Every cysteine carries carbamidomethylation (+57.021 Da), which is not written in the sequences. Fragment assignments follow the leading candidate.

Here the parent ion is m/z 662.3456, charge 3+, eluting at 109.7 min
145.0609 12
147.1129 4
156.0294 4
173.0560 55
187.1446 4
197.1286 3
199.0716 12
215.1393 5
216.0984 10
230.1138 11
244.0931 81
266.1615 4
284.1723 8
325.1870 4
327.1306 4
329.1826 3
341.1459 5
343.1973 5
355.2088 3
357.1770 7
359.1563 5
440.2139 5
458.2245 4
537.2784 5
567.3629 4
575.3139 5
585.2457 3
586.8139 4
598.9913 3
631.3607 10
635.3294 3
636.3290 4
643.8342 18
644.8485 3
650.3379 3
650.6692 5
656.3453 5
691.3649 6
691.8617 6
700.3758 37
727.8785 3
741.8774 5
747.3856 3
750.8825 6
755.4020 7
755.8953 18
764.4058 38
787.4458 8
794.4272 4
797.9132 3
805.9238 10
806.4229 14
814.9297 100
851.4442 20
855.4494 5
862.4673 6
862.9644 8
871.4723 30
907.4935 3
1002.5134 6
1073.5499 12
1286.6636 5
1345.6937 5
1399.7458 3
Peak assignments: 147.1129 is y1 +K, 284.1723 is y2 +H, 355.2088 is y3 +A, 855.4494 is y7, 1002.5134 is y8 +F, 1073.5499 is y9 +A, 537.2784 is y9 2+, 586.8139 is y10 2+ +V, 1286.6636 is y11 +N, 643.8342 is y11 2+, 1399.7458 is y12 +L, 700.3758 is y12 2+, 764.4058 is y13 2+ +Q, 814.9297 is y14 2+ +T, 871.4723 is y15 2+ +L, 173.0560 is b2 +DG, 244.0931 is b3 +A, 357.1770 is b4 +L, 458.2245 is b5 +T, 266.1615 is y2-H2O, 691.3649 is y12-H2O 2+, 691.8617 is y12-NH3 2+, 755.4020 is y13-H2O 2+, 755.8953 is y13-NH3 2+, 805.9238 is y14-H2O 2+, 806.4229 is y14-NH3 2+, 862.4673 is y15-H2O 2+, 862.9644 is y15-NH3 2+, 440.2139 is b5-H2O, 145.0609 is a2, 216.0984 is a3, 329.1826 is a4, 656.3453 is precursor-H2O 3+, 187.1446 is LT-CO internal, 197.1286 is LT-H2O internal, 215.1393 is LT internal, 230.1138 is TQ internal, 325.1870 is LTQ-H2O internal, 343.1973 is LTQ internal
Plausible peptides:
1. DGALTQLNVAFSREQAHK [0.99]
Calculated mass: 1984.0126 Da | Precursor mass error: +1.2 ppm | Intensity explained: 81% | Bonds covered: 13 of 17 | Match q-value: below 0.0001 | Protein: NADPH--cytochrome P450 reductase (Por, P37040) | Location: 585-602 | Protein's organism: Mus musculus | Order not shown by the fragments: D1-G2, S12-Q15

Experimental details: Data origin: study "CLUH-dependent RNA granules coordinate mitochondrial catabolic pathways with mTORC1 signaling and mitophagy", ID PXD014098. Sample origin: Mus musculus. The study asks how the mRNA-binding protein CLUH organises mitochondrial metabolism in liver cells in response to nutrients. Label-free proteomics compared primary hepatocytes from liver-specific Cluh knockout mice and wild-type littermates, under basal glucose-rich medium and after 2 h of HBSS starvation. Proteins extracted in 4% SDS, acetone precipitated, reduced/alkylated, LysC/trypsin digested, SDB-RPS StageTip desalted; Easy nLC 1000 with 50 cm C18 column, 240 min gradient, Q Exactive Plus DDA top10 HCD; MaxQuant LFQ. Recorded for this sample: material: primary hepatocytes; genotype: liver-specific Cluh knockout. Proteins were proteolysed with trypsin. Peptide fragmentation: HCD.